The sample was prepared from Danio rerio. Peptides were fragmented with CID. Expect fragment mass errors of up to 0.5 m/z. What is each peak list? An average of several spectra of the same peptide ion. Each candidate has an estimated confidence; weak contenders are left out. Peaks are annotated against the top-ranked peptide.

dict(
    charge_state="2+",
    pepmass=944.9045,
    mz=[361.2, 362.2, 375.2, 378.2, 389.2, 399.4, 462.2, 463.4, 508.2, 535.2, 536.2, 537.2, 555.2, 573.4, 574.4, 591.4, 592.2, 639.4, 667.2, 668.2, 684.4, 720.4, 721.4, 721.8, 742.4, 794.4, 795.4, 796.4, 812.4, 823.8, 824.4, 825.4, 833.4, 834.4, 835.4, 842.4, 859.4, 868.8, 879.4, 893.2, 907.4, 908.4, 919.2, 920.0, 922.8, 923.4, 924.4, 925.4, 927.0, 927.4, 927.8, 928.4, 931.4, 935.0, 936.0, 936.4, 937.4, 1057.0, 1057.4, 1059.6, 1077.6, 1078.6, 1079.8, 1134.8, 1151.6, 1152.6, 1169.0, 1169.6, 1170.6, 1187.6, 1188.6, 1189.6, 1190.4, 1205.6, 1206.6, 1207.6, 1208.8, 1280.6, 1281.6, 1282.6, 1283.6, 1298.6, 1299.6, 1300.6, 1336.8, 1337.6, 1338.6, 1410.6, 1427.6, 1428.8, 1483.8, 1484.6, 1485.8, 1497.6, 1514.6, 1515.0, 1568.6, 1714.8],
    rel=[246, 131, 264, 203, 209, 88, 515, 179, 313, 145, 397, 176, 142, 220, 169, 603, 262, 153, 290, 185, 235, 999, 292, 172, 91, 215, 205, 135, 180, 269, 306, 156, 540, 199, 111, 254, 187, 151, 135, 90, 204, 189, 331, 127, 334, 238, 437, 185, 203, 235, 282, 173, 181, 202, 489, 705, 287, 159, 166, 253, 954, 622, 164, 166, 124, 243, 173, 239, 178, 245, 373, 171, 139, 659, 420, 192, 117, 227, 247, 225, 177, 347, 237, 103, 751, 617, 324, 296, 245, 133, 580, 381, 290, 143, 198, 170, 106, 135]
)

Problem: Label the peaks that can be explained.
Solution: 375.2: y3; 462.2: y4; 591.4: y5; 720.4: y6; 833.4: y7; 1077.6: y9; 1205.6: y10; 1336.8: y11; 1483.8: y12; 742.4: y12^2; 859.4: y14^2; 684.4: b6; 812.4: b7; 1169.6: b10; 1298.6: b11; 1427.6: b12; 1514.6: b13; 1714.8: b15; 573.4: y5-H2O; 1187.6: y10-H2O; 389.2: b4-NH3; 535.2: b5-H2O; 536.2: b5-NH3; 667.2: b6-NH3; 794.4: b7-H2O; 923.4: b8-H2O; 1151.6: b10-H2O; 1152.6: b10-NH3; 1280.6: b11-H2O; 1281.6: b11-NH3; 1410.6: b12-NH3; 1497.6: b13-NH3; 1568.6: b14-NH3; 378.2: a4; 936.0: precursor-H2O^2; 463.4: y4+i; 537.2: b5-NH3+i; 721.4: y6+i; 834.4: y7+i; 1078.6: y9+i; 1170.6: b10+i; 1206.6: y10+i; 1282.6: b11-NH3+i; 1299.6: b11+i

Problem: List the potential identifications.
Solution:
* GNAYFMQEDLEESAER (secure)